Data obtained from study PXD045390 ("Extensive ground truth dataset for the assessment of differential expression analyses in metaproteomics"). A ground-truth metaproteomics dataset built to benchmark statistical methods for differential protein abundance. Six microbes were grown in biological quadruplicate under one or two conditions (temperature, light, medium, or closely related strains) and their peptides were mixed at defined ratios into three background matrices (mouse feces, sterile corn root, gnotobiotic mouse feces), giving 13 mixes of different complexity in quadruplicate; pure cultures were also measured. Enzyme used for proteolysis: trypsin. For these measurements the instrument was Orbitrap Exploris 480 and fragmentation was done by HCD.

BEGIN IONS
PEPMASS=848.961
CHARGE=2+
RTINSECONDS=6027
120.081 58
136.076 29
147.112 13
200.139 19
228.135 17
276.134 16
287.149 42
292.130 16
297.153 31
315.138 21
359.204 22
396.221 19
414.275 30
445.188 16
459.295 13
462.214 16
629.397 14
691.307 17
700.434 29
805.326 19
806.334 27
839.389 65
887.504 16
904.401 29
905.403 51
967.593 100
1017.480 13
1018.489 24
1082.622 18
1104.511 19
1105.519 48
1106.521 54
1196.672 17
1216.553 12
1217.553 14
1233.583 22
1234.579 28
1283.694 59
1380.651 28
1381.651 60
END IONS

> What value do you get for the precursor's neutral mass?
It is 1695.907 Da, since (m/z − 1.00728) × 2 gives that value.

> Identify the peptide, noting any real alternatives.
AGVSVSNDPGIAGLLQAK, probability 0.99

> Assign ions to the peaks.
y10 (967.593), y13 (1283.694), b4-H2O (297.153), y7 (700.434), a3 (200.139), b5-H2O (396.221), y11 (1082.622), b3 (228.135), y12 (1196.672), y6 (629.397), y4 (459.295), y1 (147.112)
Probable co-eluting peptide: QWFQSIVDDTDSPR/2 at m/z 847.39, with y3 (359.204), b3 (462.214), y7 (805.326), y8 (904.401), y9 (1017.480), y10 (1104.511)